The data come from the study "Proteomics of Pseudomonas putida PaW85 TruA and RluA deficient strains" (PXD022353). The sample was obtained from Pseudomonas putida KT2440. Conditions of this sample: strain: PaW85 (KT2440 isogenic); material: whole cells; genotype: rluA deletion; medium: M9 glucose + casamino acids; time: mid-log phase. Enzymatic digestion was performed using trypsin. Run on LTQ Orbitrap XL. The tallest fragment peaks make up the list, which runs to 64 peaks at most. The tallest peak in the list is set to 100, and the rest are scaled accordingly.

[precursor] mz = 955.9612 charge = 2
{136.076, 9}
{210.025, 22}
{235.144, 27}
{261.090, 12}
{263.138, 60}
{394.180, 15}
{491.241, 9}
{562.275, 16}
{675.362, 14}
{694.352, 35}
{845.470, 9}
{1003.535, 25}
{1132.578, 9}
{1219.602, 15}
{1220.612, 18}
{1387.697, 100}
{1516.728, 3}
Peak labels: y5 491.241 | y6 +A 562.275 | y7 +I 675.362 | y9 +GI 845.470 | y11 +GT 1003.535 | b2 +VY 263.138 | b16-18 1516.728 | a2 235.144 | Imm-Y 136.076
Likeliest peptide: VYM[Oxidation]QPASDGTGIIAGGAMR
Assignment confidence: favoured, 80%
Not ruled out: VYMQP[Oxidation]ASDGTGIIAGGAMR (outside chance, 10%)
From protein: Small ribosomal subunit protein uS5 (rpsE, A0A9X8EDP8)
Location: 95-113
Organism: Pseudomonas putida